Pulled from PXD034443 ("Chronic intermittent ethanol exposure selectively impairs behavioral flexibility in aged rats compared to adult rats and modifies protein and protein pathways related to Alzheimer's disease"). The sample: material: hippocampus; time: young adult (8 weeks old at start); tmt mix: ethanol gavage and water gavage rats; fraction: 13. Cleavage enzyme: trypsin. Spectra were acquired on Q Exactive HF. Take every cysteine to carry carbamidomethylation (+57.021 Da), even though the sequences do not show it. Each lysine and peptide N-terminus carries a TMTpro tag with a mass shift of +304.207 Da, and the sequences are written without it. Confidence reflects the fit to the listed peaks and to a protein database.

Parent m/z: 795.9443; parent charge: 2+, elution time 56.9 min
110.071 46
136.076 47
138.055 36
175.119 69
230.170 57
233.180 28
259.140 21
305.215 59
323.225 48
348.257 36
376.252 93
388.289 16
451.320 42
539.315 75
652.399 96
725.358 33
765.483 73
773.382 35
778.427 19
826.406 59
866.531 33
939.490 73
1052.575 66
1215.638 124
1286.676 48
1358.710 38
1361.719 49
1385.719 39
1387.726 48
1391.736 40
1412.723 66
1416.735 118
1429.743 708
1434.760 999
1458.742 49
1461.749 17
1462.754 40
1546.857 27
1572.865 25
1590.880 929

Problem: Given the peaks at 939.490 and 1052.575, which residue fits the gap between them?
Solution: Taking the difference yields 113.085, in agreement with leucine or isoleucine (L/I), residue mass 113.084.

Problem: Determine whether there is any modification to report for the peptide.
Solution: No.

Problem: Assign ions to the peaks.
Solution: 136.08 -> Y immonium; 175.12 -> y1+; 259.14 -> y2-NH3+; 305.22 -> intact tag; 348.26 -> a1+; 376.25 -> b1+; 539.32 -> b2+; 652.40 -> b3+; 725.36 -> y6+; 765.48 -> b4+; 826.41 -> y7+; 866.53 -> b5+; 939.49 -> y8+; 1052.58 -> y9+; 1215.64 -> y10+; 1590.88 -> precursor+

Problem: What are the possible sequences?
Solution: AYIITGQTYTR (prob. 99%)

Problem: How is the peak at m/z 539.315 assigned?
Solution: Assignment for m/z 539.315: b2+, i.e. the first 2 residues (AY), charge 1+.

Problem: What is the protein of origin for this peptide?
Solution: Adenylosuccinate lyase (Adsl, A6HSY1), residues 235 to 245.

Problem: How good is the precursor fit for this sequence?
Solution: The error is +0.2 ppm, given a calculated m/z of 795.9442.